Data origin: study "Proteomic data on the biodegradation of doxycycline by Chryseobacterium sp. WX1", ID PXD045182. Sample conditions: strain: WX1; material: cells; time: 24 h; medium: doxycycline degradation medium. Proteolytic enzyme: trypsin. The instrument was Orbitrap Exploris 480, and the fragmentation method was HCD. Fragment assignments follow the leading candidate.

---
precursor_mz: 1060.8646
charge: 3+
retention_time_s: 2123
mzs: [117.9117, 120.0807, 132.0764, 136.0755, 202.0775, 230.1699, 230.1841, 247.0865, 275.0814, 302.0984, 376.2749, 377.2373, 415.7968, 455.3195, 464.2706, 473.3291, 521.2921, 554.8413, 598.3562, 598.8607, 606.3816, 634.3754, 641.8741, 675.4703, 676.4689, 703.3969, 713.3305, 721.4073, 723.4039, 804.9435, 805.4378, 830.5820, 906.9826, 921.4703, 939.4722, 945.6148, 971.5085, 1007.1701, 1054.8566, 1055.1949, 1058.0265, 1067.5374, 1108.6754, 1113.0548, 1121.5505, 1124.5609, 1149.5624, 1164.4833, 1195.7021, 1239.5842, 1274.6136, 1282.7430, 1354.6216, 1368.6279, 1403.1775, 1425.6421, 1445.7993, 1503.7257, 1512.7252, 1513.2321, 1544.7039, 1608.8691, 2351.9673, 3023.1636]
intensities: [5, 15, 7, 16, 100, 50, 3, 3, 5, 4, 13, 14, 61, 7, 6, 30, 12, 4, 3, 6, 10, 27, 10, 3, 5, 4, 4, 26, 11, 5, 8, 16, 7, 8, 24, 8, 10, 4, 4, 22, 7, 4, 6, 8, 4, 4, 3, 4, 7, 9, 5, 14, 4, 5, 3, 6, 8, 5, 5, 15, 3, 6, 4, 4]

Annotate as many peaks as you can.
376.2749  y1
473.3291  y2
830.5820  y3
415.7968  y3(2+)
945.6148  y4
1108.6754  y5
554.8413  y5(2+)
1195.7021  y6
598.3562  y6(2+)
1282.7430  y7
641.8741  y7(2+)
1445.7993  y8
723.4039  y8(2+)
1608.8691  y9
804.9435  y9(2+)
906.9826  y11(2+)
971.5085  y12(2+)
1121.5505  y15(2+)
377.2373  b1
464.2706  b2
521.2921  b3
634.3754  b4
721.4073  b5
939.4722  b6
1067.5374  b7
1124.5609  b8
1239.5842  b9
1368.6279  b10
1425.6421  b11
1354.6216  b19(2+)
455.3195  y2-H2O
1113.0548  y15-NH3(2+)
703.3969  b5-H2O
921.4703  b6-H2O
606.3816  a4
1054.8566  prec-H2O(3+)
1055.1949  prec-NH3(3+)
302.0984  GDE internal
120.0807  immonium F
136.0755  immonium Y
230.1699  tag ion
805.4378  y9(2+)+i

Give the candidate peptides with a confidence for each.
1. [TMT6plex]-FSGISW[Dioxidation]QGDEGFYYSSYDK[TMT6plex]PK[TMT6plex] [90%]